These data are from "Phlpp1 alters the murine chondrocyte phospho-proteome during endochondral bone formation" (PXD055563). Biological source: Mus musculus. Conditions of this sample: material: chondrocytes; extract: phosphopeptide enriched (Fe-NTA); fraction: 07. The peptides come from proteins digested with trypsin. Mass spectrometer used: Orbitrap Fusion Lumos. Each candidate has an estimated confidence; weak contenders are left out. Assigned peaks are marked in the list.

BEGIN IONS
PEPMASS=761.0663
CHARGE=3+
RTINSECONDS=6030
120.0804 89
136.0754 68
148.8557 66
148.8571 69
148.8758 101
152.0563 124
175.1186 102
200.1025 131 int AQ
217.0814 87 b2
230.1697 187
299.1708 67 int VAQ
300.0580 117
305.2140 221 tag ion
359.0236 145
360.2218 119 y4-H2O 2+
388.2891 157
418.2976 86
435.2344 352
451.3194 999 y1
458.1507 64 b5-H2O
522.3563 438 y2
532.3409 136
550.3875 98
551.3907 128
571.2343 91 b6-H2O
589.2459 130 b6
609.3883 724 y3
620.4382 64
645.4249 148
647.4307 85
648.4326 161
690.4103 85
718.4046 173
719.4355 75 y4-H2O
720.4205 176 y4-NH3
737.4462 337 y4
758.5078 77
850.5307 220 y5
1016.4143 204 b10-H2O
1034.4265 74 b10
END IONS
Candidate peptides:
#1 TDDSGLTEQSVAQVLQSAK[+304.2071]: strong, 90%
Formula: C89[13C]7H162N24[15N]2O37 | Calculated mass: 2280.1770 Da | Precursor mass error: +0.0 ppm | Neutral mass: 2280.177 Da